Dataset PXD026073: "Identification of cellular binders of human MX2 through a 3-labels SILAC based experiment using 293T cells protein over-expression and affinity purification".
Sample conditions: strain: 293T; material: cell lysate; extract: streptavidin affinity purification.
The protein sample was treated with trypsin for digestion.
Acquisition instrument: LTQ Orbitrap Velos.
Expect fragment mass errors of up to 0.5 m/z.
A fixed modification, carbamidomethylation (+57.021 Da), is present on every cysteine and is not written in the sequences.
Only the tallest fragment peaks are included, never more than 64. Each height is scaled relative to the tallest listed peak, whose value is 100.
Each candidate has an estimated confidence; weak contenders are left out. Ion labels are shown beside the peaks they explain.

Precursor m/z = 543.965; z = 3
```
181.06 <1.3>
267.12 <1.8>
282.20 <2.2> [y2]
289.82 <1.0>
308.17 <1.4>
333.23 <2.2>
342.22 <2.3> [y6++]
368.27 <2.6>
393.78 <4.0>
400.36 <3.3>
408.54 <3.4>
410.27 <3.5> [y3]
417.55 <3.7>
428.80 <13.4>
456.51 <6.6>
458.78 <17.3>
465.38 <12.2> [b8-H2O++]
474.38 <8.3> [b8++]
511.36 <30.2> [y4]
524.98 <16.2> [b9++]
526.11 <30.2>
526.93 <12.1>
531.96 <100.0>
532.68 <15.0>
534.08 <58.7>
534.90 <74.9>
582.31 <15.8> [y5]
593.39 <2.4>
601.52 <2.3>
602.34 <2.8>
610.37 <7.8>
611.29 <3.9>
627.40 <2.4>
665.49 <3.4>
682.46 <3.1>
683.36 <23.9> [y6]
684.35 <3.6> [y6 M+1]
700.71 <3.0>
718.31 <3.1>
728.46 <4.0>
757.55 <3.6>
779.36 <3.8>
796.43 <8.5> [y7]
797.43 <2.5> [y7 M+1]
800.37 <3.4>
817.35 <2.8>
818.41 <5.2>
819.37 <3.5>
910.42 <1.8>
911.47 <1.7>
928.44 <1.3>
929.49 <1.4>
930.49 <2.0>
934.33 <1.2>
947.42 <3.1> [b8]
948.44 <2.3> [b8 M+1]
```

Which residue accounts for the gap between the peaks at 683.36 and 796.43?
Observed 113.07, residue mass 113.08, matched to leucine or isoleucine (L/I).

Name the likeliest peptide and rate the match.
QTK[Label:2H(4)]EQSQLTATQTR[Label:13C(6)] - 99%

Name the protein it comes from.
Pre-mRNA-processing-splicing factor 8 (PRPF8, Q6P2Q9), residues 2032 to 2045.

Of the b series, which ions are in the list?
b8 and b9.

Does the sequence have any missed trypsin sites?
Count: 0.

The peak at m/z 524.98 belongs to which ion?
Ion b9++ is the peak at m/z 524.98: the first 9 residues (QTKEQSQLT), charge 2+.